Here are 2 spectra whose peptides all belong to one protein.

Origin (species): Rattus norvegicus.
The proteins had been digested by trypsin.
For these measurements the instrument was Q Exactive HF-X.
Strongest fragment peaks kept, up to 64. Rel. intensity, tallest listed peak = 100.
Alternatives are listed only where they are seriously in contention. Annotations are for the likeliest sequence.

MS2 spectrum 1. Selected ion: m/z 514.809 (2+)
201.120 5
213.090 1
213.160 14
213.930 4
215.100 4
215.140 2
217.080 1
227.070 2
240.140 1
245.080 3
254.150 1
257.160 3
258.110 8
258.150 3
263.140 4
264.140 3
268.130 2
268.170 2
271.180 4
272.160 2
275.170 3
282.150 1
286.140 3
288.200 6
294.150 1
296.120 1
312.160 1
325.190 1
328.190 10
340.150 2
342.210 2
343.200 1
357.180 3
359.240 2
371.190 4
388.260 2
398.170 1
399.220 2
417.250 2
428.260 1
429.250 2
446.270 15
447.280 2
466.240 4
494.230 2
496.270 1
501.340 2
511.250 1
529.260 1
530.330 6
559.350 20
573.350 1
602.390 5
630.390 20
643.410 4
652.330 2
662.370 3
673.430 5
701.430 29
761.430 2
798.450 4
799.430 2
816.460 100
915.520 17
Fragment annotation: 288.200 (y2 +LR), 359.240 (y3 +A), 446.270 (y4 +S), 559.350 (y5 +L), 630.390 (y6 +A), 701.430 (y7 +A), 816.460 (y8 +D), 915.520 (y9 +V), 213.160 (b2 +IV), 328.190 (b3 +D), 399.220 (b4 +A), 271.180 (y2-NH3), 342.210 (y3-NH3), 428.260 (y4-H2O), 429.250 (y4-NH3), 798.450 (y8-H2O), 799.430 (y8-NH3), 215.100 (VD internal), 254.150 (ALS-H2O internal), 272.160 (ALS internal), 286.140 (VDA internal), 371.190 (DAAL internal)
Candidate: IVDAALSALR
Reliability: secure, 99%

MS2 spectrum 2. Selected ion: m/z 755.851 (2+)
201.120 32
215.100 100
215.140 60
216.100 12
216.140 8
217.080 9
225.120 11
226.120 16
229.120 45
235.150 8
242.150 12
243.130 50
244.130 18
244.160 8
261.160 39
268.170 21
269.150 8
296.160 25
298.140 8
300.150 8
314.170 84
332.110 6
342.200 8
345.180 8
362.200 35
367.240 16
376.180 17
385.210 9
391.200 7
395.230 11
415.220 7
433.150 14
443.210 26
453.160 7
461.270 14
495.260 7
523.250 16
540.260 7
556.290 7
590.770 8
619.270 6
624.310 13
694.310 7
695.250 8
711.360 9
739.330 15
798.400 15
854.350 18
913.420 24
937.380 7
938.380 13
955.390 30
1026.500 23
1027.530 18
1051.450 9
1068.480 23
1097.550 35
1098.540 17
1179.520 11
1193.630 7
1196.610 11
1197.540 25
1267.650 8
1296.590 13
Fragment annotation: 261.160 (y2 +KN), 376.180 (y3 +D), 523.250 (y4 +F), 624.310 (y5 +T), 739.330 (y6 +D), 854.350 (y7 +D), 955.390 (y8 +T), 1068.480 (y9 +L), 1197.540 (y10 +E), 1296.590 (y11 +V), 215.100 (b2 +DV), 314.170 (b3 +V), 443.210 (b4 +E), 556.290 (b5 +L), 244.130 (y2-NH3), 937.380 (y8-H2O), 938.380 (y8-NH3), 1051.450 (y9-NH3), 1179.520 (y10-H2O), 296.160 (b3-H2O), 415.220 (a4), 215.140 (LT internal), 217.080 (TD internal), 332.110 (TDD internal), 342.200 (VEL internal)
Candidate: DVVELTDDTFDKN
Reliability: secure, 99%

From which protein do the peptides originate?
Protein disulfide-isomerase A6 (Pdia6, Q63081).

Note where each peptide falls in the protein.
IVDAALSALR (123-132), DVVELTDDTFDKN (161-173).

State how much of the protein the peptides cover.
Residues covered: 23; residues in the protein: 440; coverage: 5%.